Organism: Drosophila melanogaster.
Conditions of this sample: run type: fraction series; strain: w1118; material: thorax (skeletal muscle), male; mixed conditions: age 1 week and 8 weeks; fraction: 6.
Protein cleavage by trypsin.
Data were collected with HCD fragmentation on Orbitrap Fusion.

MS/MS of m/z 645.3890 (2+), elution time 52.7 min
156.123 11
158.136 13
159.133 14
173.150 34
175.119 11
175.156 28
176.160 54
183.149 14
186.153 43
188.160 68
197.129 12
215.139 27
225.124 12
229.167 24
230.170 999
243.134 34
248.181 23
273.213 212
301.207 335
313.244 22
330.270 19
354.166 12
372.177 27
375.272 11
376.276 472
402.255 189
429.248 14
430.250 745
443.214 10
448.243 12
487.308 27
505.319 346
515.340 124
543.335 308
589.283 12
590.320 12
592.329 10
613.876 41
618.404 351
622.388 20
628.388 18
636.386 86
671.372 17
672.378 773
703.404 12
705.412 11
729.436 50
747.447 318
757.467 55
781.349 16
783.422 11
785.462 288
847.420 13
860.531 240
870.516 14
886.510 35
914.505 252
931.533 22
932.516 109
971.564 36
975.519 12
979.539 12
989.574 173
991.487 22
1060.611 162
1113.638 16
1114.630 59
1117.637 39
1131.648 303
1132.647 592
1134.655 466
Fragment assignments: 376.276: y1 +K[TMT6plex], 505.319: y2 +E, 618.404: y3 +I, 747.447: y4 +E, 860.531: y5 +I, 989.574: y6 +E, 301.207: b1 +[TMT6plex]-A, 430.250: b2 +E, 543.335: b3 +I, 672.378: b4 +E, 785.462: b5 +I, 914.505: b6 +E, 487.308: y2-H2O, 729.436: y4-H2O, 971.564: y6-H2O, 273.213: a1, 402.255: a2, 515.340: a3, 757.467: a5, 886.510: a6, 636.386: parent-H2O 2+, 215.139: EI-CO internal, 225.124: EI-H2O internal, 243.134: EI internal, 354.166: EIE-H2O internal, 372.177: EIE internal, 230.170: cleaved tag
Shortlist:
#1 [TMT6plex]-AEIEIEK[TMT6plex], probability 99%
Mass error: -0.7 ppm
Bond coverage: 6 of 6
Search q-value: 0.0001
Protein: IP11341p (Dmel\CG5611, Q9VB17)
Position in protein: 315-321
Organism: Drosophila melanogaster
Observed mass: 1288.763 Da
Residues whose order the peaks leave open: none